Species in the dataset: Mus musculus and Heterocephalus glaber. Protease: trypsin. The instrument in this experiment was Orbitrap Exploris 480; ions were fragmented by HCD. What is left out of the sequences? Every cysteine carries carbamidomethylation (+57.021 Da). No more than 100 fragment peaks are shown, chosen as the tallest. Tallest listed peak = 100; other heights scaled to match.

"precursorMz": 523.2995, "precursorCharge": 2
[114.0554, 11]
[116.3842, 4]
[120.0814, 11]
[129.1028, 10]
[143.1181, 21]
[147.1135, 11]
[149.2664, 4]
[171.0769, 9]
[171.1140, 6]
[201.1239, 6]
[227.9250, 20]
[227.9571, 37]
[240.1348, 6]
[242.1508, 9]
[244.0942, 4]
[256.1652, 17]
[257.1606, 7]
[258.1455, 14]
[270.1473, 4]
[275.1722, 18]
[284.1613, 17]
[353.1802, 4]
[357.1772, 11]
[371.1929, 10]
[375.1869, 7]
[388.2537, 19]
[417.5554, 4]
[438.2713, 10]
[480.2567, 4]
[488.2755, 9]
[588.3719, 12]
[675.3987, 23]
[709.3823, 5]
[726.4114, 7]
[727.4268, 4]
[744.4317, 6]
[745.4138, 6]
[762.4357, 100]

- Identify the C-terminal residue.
  Residue: lysine (K).

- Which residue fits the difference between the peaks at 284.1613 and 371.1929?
  The match is serine (S): gap 87.0316, residue mass 87.0320.

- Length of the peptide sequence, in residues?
  Its length is 10 residues.

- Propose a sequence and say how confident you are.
  (+42.01)-AGLSSSLLQK 0.99

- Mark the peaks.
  [(114.0554, "b1"), (129.1028, "y1-H2O"), (143.1181, "GL-CO internal"), (147.1135, "y1"), (171.0769, "b2"), (171.1140, "GL internal"), (201.1239, "LS internal"), (242.1508, "LQ internal"), (256.1652, "a3"), (257.1606, "y2-H2O"), (258.1455, "y2-NH3"), (275.1722, "y2"), (284.1613, "b3"), (353.1802, "b4-H2O"), (371.1929, "b4"), (375.1869, "LSSS internal"), (388.2537, "y3"), (438.2713, "y8++"), (588.3719, "y5"), (675.3987, "y6"), (744.4317, "y7-H2O"), (745.4138, "y7-NH3"), (762.4357, "y7")]

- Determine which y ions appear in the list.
  y1, y2, y3, y5, y6, y7 and y8.

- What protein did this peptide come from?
  Nucleoporin NUP188 (Nup188, A0AAX6T7L1, Heterocephalus glaber), residues 2 to 11.

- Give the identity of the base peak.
  Peak m/z 762.4357 -> y7: the last 7 residues (SSSLLQK), charge 1+.

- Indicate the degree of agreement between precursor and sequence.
  That is an error of +2.8 ppm, since the calculated m/z is 523.2980.